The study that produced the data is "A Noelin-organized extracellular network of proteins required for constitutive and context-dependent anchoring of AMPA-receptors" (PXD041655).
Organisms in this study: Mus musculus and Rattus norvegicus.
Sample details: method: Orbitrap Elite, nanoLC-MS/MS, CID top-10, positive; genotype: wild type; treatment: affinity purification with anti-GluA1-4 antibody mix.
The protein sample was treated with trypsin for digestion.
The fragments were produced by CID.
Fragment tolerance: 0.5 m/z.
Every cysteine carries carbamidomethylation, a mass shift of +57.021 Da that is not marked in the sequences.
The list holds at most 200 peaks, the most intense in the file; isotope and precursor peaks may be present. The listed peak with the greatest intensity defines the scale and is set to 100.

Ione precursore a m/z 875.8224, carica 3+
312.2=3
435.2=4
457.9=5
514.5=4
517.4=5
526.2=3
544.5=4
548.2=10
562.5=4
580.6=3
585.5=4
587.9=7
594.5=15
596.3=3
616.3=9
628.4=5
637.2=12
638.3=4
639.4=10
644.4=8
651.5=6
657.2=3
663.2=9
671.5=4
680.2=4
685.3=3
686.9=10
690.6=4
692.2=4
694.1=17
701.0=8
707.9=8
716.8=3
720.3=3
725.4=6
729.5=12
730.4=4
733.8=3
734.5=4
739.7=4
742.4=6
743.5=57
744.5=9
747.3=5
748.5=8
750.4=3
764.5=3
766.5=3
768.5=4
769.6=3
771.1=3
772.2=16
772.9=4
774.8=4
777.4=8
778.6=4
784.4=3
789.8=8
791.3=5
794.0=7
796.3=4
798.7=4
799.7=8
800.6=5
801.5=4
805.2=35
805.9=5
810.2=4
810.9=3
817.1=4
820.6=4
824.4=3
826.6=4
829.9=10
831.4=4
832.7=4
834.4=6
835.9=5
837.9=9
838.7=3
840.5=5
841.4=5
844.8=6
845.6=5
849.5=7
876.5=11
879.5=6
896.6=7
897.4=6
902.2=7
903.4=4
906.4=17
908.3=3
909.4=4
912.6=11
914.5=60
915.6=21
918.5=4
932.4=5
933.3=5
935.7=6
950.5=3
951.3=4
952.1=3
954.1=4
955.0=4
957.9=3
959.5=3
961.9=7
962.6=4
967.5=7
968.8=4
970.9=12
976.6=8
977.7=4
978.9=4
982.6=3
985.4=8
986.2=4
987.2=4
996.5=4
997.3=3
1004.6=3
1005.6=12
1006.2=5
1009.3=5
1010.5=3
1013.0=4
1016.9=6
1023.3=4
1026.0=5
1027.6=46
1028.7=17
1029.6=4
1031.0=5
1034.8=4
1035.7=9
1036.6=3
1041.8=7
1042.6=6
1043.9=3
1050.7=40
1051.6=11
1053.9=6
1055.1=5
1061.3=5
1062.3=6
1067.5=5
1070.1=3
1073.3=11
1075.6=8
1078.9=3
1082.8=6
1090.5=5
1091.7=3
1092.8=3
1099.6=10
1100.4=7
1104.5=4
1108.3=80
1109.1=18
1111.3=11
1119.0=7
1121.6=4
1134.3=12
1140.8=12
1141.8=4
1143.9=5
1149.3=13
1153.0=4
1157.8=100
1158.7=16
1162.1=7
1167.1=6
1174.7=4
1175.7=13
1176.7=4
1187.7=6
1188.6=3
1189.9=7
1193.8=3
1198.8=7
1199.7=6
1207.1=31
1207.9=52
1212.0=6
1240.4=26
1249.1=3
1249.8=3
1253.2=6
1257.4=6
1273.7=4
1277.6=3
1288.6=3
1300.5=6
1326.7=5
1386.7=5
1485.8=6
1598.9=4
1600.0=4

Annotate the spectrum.
517.4,y4
616.3,y5
729.5,y6
914.5,y8
1027.6,y9
1140.8,y10
663.2,y12²⁺
906.4,y16²⁺
970.9,y17²⁺
1050.7,y18²⁺
701.0,y18³⁺
1108.3,y19²⁺
1157.8,y20²⁺
772.2,y20³⁺
1207.1,y21²⁺
805.2,y21³⁺
312.2,b3
594.5,b10²⁺
707.9,b12²⁺
743.5,b13²⁺
1005.6,b18²⁺
1175.7,b21²⁺
1240.4,b22²⁺
730.4,y6 isotope
915.6,y8 isotope
1028.7,y9 isotope
1141.8,y10 isotope

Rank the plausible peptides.
LVVVDCESERLNAILGQIVKLEK
Estimated probability: 99%
Lower-ranked matches: n/a

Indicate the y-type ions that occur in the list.
y4, y5, y6, y8, y9, y10, y12, y16, y17, y18, y19, y20 and y21.

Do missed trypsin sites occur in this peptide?
2; cleavage was missed after R10 and K20.

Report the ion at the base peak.
Identity of m/z 1157.8: y20²⁺ - the last 20 residues (VDCESERLNAILGQIVKLEK), charge 2+.

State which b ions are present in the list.
b3, b10, b12, b13, b18, b21 and b22.